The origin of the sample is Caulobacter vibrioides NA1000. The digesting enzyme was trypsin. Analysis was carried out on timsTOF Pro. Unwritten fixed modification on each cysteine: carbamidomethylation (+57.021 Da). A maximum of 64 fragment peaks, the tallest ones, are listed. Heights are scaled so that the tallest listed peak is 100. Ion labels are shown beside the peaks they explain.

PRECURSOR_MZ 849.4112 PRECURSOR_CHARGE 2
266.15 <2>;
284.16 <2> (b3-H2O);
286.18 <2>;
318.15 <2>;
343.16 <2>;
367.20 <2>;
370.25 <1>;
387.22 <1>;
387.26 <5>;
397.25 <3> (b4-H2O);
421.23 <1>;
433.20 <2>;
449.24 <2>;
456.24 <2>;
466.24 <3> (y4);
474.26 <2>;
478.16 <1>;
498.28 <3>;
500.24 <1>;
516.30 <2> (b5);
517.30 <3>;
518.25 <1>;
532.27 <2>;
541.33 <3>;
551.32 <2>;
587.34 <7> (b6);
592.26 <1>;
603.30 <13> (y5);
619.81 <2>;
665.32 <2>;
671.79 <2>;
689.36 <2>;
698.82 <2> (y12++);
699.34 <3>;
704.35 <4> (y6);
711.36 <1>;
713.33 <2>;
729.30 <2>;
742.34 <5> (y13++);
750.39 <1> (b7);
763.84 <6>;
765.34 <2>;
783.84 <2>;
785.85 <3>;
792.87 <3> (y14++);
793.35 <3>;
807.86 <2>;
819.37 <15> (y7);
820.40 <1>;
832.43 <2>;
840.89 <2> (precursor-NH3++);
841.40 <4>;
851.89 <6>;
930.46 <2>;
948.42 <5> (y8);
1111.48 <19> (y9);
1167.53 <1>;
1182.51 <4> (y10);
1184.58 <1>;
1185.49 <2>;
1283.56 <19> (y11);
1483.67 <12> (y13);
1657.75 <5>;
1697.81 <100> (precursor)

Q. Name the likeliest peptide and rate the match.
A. LTSITAYEN[+0.9840]THGFSR (prob. 0.99)

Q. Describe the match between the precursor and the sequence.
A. Referenced to the computed m/z of 849.4101, the error is +1.3 ppm.

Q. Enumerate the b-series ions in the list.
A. b5, b6 and b7.

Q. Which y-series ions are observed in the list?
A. y4, y5, y6, y7, y8, y9, y10, y11, y12, y13 and y14.

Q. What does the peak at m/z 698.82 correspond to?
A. Peak m/z 698.82 -> y12++: the last 12 residues (ITAYENTHGFSR), charge 2+.